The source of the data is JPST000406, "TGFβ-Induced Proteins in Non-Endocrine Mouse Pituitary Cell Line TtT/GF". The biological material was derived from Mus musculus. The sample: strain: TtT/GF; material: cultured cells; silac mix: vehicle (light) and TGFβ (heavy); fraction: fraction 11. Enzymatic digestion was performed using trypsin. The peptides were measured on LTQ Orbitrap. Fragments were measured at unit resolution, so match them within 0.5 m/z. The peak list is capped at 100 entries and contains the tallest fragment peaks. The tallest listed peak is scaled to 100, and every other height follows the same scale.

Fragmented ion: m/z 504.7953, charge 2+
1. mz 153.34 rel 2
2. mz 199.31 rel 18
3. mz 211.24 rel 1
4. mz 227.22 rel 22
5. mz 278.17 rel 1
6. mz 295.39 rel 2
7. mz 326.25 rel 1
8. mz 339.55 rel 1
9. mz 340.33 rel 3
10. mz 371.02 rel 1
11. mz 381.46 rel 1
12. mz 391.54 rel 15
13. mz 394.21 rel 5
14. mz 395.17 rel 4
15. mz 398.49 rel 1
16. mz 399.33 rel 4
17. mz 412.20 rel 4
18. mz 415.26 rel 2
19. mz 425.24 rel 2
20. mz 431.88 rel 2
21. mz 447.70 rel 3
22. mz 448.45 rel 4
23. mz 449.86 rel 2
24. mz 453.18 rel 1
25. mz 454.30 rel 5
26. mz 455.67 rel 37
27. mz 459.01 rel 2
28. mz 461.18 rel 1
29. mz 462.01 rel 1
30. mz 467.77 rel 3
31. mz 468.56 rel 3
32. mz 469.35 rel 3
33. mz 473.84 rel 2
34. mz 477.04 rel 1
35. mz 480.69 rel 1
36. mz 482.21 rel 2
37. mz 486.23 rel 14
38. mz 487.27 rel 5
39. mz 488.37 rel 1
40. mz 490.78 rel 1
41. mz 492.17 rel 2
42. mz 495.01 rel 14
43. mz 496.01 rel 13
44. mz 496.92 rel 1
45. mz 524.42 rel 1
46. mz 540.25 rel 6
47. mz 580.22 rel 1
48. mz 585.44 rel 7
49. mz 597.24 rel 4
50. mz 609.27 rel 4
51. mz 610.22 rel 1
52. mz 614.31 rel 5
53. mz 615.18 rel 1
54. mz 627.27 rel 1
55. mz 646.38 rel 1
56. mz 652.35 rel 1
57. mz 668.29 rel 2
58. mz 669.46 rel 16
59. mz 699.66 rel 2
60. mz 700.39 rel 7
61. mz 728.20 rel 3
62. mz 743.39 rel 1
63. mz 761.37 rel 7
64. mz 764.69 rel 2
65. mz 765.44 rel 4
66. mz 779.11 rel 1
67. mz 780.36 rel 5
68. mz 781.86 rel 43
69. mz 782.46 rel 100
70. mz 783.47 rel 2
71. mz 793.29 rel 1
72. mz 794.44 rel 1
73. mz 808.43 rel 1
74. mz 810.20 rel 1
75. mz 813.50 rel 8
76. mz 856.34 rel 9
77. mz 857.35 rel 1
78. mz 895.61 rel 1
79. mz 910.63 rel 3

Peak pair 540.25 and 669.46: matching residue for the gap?
Peak-to-peak difference 129.21; matches glutamate (E), residue mass 129.04.

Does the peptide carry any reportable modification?
Yes. On the peptide: a heavy SILAC label on K8.

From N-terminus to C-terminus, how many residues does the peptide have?
Number of residues: 8.

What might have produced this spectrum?
LILEQMQK(+6.02) [near certain, 99%]

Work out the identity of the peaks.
{"199.31": "a2", "227.22": "b2", "340.33": "b3", "391.54": "y6^2", "394.21": "y3-H2O", "412.20": "y3", "448.45": "y7^2", "540.25": "y4", "597.24": "b5", "669.46": "y5", "700.39": "a6", "765.44": "y6-NH3", "782.46": "y6", "783.47": "y6 M+1", "856.34": "b7", "857.35": "b7 M+1"}